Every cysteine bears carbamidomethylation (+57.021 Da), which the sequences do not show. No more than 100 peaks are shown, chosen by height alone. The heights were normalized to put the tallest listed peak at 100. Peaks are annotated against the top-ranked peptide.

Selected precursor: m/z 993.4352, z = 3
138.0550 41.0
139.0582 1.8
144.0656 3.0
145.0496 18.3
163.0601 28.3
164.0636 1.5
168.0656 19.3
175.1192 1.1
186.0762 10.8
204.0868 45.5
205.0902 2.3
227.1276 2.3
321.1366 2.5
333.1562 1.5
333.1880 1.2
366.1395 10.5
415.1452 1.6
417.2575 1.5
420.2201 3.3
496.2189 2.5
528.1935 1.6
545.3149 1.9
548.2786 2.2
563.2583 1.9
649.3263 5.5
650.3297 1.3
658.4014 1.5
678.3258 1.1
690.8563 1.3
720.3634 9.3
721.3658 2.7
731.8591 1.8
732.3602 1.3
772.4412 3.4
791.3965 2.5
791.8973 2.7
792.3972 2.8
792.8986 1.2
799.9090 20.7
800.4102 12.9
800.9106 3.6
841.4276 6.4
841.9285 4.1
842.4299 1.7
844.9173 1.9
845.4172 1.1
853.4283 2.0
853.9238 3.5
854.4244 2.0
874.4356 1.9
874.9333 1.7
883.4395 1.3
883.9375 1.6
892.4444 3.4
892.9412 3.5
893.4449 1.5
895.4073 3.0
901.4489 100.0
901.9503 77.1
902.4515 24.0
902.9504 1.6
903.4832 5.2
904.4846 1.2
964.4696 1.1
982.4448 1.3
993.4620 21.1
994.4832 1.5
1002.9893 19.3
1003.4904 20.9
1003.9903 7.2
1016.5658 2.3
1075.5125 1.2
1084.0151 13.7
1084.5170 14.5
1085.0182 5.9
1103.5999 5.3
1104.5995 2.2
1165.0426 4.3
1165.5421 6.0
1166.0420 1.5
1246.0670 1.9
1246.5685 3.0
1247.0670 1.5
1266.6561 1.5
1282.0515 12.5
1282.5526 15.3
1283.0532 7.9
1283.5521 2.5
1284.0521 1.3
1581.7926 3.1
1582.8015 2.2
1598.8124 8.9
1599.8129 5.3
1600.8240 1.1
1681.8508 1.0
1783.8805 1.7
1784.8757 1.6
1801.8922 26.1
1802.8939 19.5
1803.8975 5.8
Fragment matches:
417.2575  y3
545.3149  y4
658.4014  y5
772.4412  y6
903.4832  y7
1016.5658  y8
1103.5999  y9
1266.6561  y10
690.8563  y11(2+)
333.1562  b3
496.2189  b4
678.3258  b6-H2O
138.0550  HexNAc fragment
144.0656  HexNAc fragment
168.0656  HexNAc-2H2O
186.0762  HexNAc-H2O
204.0868  HexNAc
366.1395  HexHexNAc
528.1935  Hex2HexNAc
799.9090  Y0(2+)
901.4489  Y1(2+)
1002.9893  Y2(2+)
1084.0151  Y3(2+)
1165.0426  Y4(2+)
1246.0670  Y5(2+)
1598.8124  Y0
1801.8922  Y1
139.0582  HexNAc fragment M+1
205.0902  HexNAc M+1
800.4102  Y0(2+) M+1
800.9106  Y0(2+) M+2
901.9503  Y1(2+) M+1
902.4515  Y1(2+) M+2
902.9504  Y1(2+) M+3
904.4846  y7 M+1
1003.4904  Y2(2+) M+1
1003.9903  Y2(2+) M+2
1084.5170  Y3(2+) M+1
1085.0182  Y3(2+) M+2
1104.5995  y9 M+1
1165.5421  Y4(2+) M+1
1166.0420  Y4(2+) M+2
1246.5685  Y5(2+) M+1
1247.0670  Y5(2+) M+2
1599.8129  Y0 M+1
1600.8240  Y0 M+2
1802.8939  Y1 M+1
1803.8975  Y1 M+2
Sequence: FAN(HexNAc2Hex6)YSIMNLQNRK picked at isotope +1
Certainty: strong, 90%
Runners-up: none found
Modified residues: an N-glycan of composition HexNAc2Hex6 on N3
Matched intensity: 73%
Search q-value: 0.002
Protein match: Glutamate receptor ionotropic, NMDA 1 (Grin1, P35438)
Residues the ladder does not order: F1-A2, N11-K13

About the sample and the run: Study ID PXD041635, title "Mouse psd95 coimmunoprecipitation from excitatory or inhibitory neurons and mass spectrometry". Species sampled: Mus musculus. GFP nanobody immunoisolation; DTT reduction, IAA alkylation, TCA/acetone precipitation, trypsin/LysC digestion, HLB desalting; 20% of peptides analysed by nano-LC-MS/MS on a Q Exactive Plus with an 85 min gradient. Conditions of this sample: genotype: PSD95-GFP knock-in, Cre in vGAT inhibitory neurons; neuron type: inhibitory; extract: GFP nanobody pull-down of PSD95 complexes. The protease here was trypsin. Fragmentation: HCD.